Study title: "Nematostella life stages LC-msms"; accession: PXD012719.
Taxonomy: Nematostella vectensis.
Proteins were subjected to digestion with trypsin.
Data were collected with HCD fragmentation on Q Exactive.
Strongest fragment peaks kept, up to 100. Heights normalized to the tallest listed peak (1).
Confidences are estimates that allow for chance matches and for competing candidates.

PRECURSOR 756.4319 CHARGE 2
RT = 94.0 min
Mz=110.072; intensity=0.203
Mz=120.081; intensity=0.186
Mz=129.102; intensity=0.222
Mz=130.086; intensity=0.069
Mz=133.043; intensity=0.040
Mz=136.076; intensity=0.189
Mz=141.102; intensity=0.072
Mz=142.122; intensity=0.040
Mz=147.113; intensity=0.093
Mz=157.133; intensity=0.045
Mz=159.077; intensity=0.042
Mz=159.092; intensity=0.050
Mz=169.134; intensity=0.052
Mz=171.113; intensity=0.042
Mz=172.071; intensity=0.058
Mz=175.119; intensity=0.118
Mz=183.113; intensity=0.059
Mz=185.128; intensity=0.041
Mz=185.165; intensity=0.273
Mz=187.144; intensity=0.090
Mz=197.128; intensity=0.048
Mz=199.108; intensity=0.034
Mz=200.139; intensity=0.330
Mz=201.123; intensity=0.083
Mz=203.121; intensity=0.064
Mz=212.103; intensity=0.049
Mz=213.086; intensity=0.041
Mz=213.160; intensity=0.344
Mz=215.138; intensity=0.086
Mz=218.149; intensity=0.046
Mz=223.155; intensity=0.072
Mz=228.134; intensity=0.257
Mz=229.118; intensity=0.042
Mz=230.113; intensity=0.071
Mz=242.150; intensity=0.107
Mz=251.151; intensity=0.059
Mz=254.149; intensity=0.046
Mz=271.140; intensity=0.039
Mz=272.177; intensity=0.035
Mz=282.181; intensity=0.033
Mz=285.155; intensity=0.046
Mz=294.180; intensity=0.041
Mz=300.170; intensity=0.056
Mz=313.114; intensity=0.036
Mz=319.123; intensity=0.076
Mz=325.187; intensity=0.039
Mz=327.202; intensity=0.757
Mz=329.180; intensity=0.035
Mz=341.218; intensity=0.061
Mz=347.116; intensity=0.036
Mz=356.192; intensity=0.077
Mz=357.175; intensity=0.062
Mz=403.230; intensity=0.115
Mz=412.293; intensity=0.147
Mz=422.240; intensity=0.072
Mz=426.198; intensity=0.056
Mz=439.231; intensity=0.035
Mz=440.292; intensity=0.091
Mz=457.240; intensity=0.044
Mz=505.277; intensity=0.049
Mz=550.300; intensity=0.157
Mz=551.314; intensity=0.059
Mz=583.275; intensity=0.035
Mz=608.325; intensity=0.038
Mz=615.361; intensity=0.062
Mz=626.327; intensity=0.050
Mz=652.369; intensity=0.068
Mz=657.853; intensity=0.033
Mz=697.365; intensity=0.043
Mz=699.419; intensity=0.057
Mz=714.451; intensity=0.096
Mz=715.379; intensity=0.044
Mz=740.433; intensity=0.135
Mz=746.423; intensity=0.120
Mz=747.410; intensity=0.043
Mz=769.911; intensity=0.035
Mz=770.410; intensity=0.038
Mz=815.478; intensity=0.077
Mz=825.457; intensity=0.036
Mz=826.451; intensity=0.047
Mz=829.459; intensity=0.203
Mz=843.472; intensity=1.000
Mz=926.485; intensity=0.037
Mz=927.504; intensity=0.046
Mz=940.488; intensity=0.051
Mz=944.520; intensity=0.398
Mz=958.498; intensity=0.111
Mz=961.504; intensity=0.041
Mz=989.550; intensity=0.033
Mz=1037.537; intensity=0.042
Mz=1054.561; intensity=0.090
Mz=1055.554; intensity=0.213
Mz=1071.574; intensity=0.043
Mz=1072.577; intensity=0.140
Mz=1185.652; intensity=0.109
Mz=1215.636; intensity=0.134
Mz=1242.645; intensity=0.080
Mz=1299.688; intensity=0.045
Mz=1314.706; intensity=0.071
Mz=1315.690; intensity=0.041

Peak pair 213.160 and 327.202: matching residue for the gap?
That is a gap of 114.042, so it matches asparagine (N) (residue mass 114.043).

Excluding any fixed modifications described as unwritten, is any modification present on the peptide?
No.

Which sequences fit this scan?
  VLNIQTPPVFGQAK [confident]

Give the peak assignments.
ion	m/z
y1	147.113
y2	218.149
y4	403.230
y5	550.300
y7	746.423
y8	843.472
y8++	422.240
y9	944.520
y10	1072.577
y11	1185.652
b2	213.160
b3	327.202
y1-H2O	129.102
y1-NH3	130.086
y2-H2O	200.139
y2-NH3	201.123
y3-NH3	329.180
y8-NH3	826.451
y10-H2O	1054.561
y10-NH3	1055.554
b5-NH3	551.314
b6-NH3	652.369
a2	185.165
PV-CO internal	169.134
TP-CO internal	171.113
PV internal	197.128
TP internal	199.108
QT-H2O internal	212.103
LN internal	228.134
QT internal	230.113
IQ internal	242.150
PPV internal	294.180
LNI internal	341.218
NIQ internal	356.192
NIQT internal	457.240
PPVFGQ internal	626.327
imm. F	120.081

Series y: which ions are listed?
y1, y2, y4, y5, y7, y8, y9, y10 and y11.

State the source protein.
Cadherin 3 (A0A4Y6AD02), residues 1200 to 1213; it is shared, with other genes numbering 3.